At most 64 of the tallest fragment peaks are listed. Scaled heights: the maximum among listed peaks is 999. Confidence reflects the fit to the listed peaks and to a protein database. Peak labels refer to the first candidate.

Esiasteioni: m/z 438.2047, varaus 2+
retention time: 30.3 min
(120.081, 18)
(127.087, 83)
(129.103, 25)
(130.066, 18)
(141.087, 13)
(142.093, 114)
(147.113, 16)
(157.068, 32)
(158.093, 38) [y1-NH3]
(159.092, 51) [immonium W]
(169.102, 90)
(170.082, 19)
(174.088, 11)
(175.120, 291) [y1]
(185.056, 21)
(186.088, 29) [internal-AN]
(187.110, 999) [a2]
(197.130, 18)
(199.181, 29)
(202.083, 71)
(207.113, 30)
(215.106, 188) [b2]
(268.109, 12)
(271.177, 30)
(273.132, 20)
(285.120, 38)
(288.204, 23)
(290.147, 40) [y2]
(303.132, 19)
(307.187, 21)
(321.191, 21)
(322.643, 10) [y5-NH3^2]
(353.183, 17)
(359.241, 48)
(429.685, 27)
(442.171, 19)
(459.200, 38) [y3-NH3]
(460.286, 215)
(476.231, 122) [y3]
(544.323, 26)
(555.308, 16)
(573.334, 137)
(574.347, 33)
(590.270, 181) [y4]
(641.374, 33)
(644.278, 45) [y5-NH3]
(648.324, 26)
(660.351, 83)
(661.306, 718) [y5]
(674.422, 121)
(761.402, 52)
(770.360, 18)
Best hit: DVANWDR
How sure: 0.99
Mods: none
Chemical formula: C37H54N12O13
Monoisotopic mass: 874.3933 Da
Precursor error: +1.7 ppm
Matched intensity: 62%
Backbone bonds with an ion: 5 of 6
Protein's organism: Brucella abortus
Measured neutral mass: 874.395 Da
Stretches of unproven order: D1-V2

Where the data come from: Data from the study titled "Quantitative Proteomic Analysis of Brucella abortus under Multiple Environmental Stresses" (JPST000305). The sample originates from Brucella abortus. Enzyme used for proteolysis: trypsin. The peptides were measured on Q Exactive.